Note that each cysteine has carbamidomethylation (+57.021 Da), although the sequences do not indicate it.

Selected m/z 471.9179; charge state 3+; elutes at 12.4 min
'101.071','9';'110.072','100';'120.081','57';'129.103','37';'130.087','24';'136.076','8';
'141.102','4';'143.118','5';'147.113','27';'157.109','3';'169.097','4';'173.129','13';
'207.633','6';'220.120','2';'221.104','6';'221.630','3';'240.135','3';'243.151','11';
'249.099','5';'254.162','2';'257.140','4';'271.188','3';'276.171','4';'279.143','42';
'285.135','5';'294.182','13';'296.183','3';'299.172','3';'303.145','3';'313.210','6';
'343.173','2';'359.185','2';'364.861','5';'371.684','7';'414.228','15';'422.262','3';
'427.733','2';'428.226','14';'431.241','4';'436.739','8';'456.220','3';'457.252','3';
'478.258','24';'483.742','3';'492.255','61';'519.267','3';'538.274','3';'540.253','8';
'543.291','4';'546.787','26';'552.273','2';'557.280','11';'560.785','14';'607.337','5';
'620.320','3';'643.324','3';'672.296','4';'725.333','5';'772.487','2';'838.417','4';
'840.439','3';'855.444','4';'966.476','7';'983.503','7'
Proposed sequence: RREDQGLQHFK
ID confidence: confident, 99%
Competing matches: none in contention
Modified residues: none | Mass error: +3.2 ppm | Explained intensity: 72% | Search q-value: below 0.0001 | Organism: Mus musculus | Precursor neutral mass: 1412.732 Da | Residues whose order the peaks leave open: none
Matched peaks: 147.11 = y1, 294.18 = y2, 431.24 = y3, 313.21 = b2, 157.11 = b2++, 221.63 = b3++, 557.28 = b4, 279.14 = b4++, 343.17 = b5++, 371.68 = b6++, 855.44 = b7, 428.23 = b7++, 983.50 = b8, 492.26 = b8++, 560.79 = b9++, 129.10 = y1-H2O, 130.09 = y1-NH3, 276.17 = y2-H2O, 840.44 = y7-NH3, 620.32 = y10-H2O++, 296.18 = b2-NH3, 540.25 = b4-NH3, 725.33 = b6-NH3, 838.42 = b7-NH3, 966.48 = b8-NH3, 483.74 = b8-NH3++, 552.27 = b9-NH3++, 257.14 = int HF-CO, 285.14 = int HF, 299.17 = int QGL, 101.07 = imm. Q, 110.07 = imm. H, 120.08 = imm. F

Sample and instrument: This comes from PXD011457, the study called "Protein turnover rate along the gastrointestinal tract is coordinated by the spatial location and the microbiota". The specimen is from Mus musculus. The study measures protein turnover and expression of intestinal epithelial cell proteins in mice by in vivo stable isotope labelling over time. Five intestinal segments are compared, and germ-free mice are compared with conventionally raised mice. Conditions of this sample: fraction: SAX fraction pH 11. The sample was digested using trypsin. Fragmentation = HCD.